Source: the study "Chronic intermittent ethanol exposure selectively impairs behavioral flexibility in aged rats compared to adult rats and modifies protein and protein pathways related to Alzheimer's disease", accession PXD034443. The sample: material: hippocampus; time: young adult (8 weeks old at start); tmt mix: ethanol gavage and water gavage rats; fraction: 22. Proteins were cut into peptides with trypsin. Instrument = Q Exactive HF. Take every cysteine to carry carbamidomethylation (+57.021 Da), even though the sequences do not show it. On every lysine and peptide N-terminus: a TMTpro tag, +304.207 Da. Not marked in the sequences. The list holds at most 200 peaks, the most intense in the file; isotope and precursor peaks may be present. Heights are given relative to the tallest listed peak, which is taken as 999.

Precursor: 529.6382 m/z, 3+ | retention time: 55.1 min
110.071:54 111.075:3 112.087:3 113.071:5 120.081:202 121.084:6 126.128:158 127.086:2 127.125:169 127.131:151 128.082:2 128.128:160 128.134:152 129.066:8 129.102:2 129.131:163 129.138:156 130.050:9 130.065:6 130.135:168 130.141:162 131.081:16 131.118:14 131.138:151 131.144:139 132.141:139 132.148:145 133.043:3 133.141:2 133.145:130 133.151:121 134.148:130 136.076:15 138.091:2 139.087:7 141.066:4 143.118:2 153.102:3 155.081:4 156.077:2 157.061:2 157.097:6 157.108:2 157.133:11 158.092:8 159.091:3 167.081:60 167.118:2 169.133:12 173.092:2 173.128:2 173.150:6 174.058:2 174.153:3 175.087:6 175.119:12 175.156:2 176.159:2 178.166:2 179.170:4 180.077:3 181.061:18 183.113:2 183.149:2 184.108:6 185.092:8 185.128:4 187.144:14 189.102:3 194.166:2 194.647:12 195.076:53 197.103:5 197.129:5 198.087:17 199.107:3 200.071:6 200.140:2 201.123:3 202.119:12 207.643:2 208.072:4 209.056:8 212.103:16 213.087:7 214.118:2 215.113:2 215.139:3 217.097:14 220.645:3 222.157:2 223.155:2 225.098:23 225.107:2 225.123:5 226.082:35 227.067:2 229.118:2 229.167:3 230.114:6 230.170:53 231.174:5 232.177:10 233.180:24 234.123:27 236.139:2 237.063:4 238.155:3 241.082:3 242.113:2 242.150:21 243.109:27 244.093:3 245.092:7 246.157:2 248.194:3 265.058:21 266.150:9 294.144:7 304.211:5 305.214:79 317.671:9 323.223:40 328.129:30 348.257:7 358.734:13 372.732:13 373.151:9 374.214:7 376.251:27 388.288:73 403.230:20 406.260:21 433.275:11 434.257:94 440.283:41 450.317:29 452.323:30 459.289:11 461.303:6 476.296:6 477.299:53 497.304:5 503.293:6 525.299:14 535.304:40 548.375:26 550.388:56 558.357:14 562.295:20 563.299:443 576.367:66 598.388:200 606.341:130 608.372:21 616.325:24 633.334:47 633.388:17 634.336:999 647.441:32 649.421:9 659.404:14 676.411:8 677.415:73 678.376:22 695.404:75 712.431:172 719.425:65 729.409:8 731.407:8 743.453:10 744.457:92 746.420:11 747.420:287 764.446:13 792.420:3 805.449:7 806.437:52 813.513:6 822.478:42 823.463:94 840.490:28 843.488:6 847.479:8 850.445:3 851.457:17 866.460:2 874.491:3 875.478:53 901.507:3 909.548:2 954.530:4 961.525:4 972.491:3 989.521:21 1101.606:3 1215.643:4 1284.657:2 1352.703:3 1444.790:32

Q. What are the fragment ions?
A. 598.39 = y2 +FK | 712.43 = y3 +N | 840.49 = y4 +Q | 434.26 = b1 +E | 563.30 = b2 +E | 634.34 = b3 +A | 747.42 = b4 +I | 875.48 = b5 +Q | 989.52 = b6 +N | 695.40 = y3-NH3 | 822.48 = y4-H2O | 823.46 = y4-NH3 | 616.33 = b3-H2O | 729.41 = b4-H2O | 972.49 = b6-NH3 | 406.26 = a1 | 535.30 = a2 | 606.34 = a3 | 719.43 = a4 | 847.48 = a5 | 961.53 = a6 | 157.13 = int(AI-CO) | 185.13 = int(AI) | 215.11 = int(QN-CO) | 242.15 = int(IQ) | 243.11 = int(QN) | 120.08 = imm. F | 305.21 = cleaved tag | 126.13 = tag reporter | 127.13 = tag reporter | 127.13 = tag reporter | 128.13 = tag reporter | 128.13 = tag reporter | 129.13 = tag reporter | 129.14 = tag reporter | 130.14 = tag reporter | 130.14 = tag reporter | 131.14 = tag reporter | 131.14 = tag reporter | 132.14 = tag reporter | 132.15 = tag reporter | 133.14 = tag reporter | 133.15 = tag reporter | 133.15 = tag reporter | 134.15 = tag reporter | 121.08 = imm. F isotope

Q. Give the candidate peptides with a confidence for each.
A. EEAIQNFK (prob. 99%)